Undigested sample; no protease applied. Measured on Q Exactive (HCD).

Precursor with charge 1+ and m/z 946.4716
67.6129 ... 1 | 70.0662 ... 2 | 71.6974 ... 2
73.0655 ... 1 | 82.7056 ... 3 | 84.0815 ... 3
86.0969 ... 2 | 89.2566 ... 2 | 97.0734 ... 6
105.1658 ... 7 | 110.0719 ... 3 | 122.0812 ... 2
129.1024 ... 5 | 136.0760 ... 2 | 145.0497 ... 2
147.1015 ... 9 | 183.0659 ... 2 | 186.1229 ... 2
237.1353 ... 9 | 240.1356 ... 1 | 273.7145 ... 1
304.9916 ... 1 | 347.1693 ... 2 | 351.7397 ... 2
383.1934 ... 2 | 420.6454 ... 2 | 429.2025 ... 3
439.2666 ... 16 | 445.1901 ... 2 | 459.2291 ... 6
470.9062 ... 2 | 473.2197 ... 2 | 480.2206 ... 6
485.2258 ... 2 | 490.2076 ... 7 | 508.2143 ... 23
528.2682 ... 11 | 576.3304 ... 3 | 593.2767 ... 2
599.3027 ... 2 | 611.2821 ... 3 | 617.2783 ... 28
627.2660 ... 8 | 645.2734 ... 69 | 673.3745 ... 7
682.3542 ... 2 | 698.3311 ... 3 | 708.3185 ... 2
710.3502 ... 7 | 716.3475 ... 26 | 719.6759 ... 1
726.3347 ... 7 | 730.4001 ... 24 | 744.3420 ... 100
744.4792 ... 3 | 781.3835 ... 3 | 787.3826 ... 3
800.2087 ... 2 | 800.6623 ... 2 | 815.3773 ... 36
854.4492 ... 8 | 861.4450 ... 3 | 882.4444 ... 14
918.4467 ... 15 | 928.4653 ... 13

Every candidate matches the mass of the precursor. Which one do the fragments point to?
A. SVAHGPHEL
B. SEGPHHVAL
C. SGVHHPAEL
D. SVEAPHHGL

Option B: SEGPHHVAL.

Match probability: 0.99
Fragment ions:
  70.0662 P immonium
  86.0969 L/I immonium
  110.0719 H immonium
  237.1353 internal HV
  429.2025 internal GPHH
  439.2666 y4
  480.2206 a5
  490.2076 b5-H2O
  508.2143 b5
  576.3304 y5
  617.2783 a6
  627.2660 b6-H2O
  645.2734 b6
  673.3745 y6
  716.3475 a7
  726.3347 b7-H2O
  730.4001 y7
  744.3420 b7
  787.3826 a8
  815.3773 b8
  928.4653 precursor-H2O